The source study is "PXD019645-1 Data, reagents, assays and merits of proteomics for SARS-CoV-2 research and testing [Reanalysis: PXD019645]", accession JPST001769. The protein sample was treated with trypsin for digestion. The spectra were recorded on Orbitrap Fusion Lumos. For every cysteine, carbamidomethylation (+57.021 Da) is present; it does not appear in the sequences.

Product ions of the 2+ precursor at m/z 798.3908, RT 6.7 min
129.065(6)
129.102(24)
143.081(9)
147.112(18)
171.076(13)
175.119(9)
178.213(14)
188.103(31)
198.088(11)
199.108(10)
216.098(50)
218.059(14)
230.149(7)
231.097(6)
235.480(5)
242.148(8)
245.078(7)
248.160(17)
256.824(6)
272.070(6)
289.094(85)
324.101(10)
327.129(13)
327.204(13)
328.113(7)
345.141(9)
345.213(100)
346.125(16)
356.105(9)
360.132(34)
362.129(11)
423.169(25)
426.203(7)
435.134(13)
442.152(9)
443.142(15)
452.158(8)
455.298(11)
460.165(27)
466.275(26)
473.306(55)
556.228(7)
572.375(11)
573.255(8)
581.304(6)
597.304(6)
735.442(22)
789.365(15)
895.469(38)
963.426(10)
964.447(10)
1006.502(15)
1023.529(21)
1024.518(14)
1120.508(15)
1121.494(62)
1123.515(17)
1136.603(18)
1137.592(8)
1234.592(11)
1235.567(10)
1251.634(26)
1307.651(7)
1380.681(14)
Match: NTEDLQCYVKPTK
Conf.: high, 99%
Molecular formula: C68H110N18O24S; Mass error: +0.6 ppm; Share of listed intensity explained: 67%; Bond coverage: 11 of 12; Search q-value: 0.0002
Annotation: y(1)-H2O 129.10; y(1) 147.11; a(2) 188.10; b(2)-H2O 198.09; internal-PT 199.11; b(2) 216.10; y(2)-H2O 230.15; internal-TE 231.10; internal-LQ 242.15; internal-ED 245.08; y(2) 248.16; internal-QC 289.09; internal-CY 324.10; b(3)-H2O 327.13; y(3)-H2O 327.20; b(3)-NH3 328.11; b(3) 345.14; y(3) 345.21; internal-TED 346.13; internal-CYV 423.17; b(4)-H2O 442.15; b(4)-NH3 443.14; internal-QCY 452.16; y(4)-H2O 455.30; b(4) 460.17; y(4) 473.31; b(5)-NH3 556.23; y(5) 572.38; b(5) 573.26; y(6) 735.44; y(7) 895.47; y(8)-NH3 1006.50; y(8) 1023.53; y(9) 1136.60; y(10) 1251.63; y(11) 1380.68